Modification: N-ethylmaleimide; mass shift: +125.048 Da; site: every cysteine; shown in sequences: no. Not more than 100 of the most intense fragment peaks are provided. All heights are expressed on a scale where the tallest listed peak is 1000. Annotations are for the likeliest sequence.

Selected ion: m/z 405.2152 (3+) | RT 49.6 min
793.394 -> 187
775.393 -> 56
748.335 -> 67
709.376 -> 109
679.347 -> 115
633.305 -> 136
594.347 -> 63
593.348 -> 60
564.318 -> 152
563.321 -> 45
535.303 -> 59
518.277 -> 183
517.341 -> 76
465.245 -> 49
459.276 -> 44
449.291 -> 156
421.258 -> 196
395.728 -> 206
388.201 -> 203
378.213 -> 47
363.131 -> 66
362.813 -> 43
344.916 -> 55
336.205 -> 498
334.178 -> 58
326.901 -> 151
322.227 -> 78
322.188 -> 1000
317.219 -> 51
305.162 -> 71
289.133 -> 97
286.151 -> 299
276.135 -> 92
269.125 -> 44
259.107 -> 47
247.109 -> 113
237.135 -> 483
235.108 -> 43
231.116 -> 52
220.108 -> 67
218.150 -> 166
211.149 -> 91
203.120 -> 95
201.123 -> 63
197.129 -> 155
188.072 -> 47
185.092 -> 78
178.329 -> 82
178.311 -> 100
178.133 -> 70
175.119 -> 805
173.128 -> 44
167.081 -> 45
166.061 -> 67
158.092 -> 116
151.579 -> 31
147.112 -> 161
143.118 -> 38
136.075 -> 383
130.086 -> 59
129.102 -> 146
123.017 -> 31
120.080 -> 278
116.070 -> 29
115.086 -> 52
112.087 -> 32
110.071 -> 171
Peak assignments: 175.119 is y1 +R; 322.188 is y2 +F; 421.258 is y3 +V; 535.303 is y4 +N; 237.135 is b2 +VH; 336.205 is b3 +V; 449.291 is b4 +L; 564.318 is b5 +D; 679.347 is b6 +D; 793.394 is b7 +N; 158.092 is y1-NH3; 305.162 is y2-NH3; 518.277 is y4-NH3; 633.305 is y5-NH3; 748.335 is y6-NH3; 775.393 is b7-H2O; 465.245 is int(HVLD); 110.071 is Imm-H; 112.087 is Imm-R-NH3; 120.080 is Imm-F
Plausible peptides:
1. VHVLDDNVFR (99%)
Modifications: none
Molecular formula: C54H84N16O16
Intensity explained: 53%
Observed mass: 1212.624 Da
Order not fixed by the main ion series: V1-H2

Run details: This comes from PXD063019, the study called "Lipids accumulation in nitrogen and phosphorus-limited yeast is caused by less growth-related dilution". The study covers Yarrowia lipolytica and Rhodotorula toruloides. Conditions of this sample: strain: IFO0880; material: cells; method: label-free data-dependent acquisition, Orbitrap Fusion Lumos. Proteins were digested with trypsin. Fragmentation used: HCD.